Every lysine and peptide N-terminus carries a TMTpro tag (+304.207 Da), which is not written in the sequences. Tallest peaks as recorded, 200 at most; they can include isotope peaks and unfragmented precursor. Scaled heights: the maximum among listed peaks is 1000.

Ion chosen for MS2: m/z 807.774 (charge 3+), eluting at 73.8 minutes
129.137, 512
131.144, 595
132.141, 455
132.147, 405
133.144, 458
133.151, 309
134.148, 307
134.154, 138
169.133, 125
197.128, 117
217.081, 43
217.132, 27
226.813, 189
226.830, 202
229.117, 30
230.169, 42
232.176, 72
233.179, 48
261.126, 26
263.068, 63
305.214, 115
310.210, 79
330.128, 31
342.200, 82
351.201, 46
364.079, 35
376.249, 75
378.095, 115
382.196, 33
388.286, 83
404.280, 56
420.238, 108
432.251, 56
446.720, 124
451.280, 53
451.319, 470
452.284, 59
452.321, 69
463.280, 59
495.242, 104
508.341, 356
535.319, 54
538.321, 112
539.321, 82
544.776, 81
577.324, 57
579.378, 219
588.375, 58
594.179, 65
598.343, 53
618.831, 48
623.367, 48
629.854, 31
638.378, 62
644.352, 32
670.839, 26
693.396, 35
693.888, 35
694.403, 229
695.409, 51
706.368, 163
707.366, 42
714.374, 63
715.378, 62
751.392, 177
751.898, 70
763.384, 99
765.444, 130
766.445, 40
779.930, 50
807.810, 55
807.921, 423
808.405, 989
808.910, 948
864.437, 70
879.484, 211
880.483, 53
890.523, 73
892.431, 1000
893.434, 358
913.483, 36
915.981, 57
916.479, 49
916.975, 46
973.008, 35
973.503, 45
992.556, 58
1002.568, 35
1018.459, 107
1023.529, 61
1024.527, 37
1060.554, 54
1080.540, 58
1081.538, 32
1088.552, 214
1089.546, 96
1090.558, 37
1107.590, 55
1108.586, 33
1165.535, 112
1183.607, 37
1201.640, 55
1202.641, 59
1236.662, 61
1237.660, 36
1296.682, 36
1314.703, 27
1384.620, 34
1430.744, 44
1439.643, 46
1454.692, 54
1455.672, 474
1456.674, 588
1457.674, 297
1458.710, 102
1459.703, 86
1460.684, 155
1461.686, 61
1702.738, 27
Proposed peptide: ASNQ[+0.9840]GEPVILDINADAGK (strong, 95%); alternatively ASN[+0.9840]QGEPVILDINADAGK (very weak, 5%)
Calculated mass: 2420.3044 Da
Matched intensity: 50%
Bond coverage: 16 of 17
Stretches of unproven order: P7-V8
Annotated peaks (first sequence): b6 at 892.431, reporter ion at 131.144, reporter ion at 129.137, y1 at 451.319, reporter ion at 133.144, reporter ion at 132.141, reporter ion at 132.147, b6 13C at 893.434, y2 at 508.341, reporter ion at 133.151, reporter ion at 134.148, y4 at 694.403, y3 at 579.378, b8 at 1088.552, y6 at 879.484, b4 at 706.368, reporter ion at 134.154, y5 at 765.444, cleaved tag at 305.214, PVILD internal at 538.321, b5 at 763.384, b8 13C at 1089.546, ILD internal at 342.200, PVILD internal 13C at 539.321, PVI internal at 310.210, b1 at 376.249, a6 at 864.437, y1 13C at 452.321, y17^2 at 1023.529, b2 at 463.280, b9 13C at 1202.641, y7 at 992.556, b3 at 577.324, b9 at 1201.640, y8 at 1107.590, a8 at 1060.554, y6 13C at 880.483, y4 13C at 695.409, b4 13C at 707.366, y5 13C at 766.445, b9-H2O at 1183.607, b8 13C2 at 1090.558, y8 13C at 1108.586, b10 at 1314.703

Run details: The protease used was trypsin. Mass spectrometer: Orbitrap Fusion Lumos.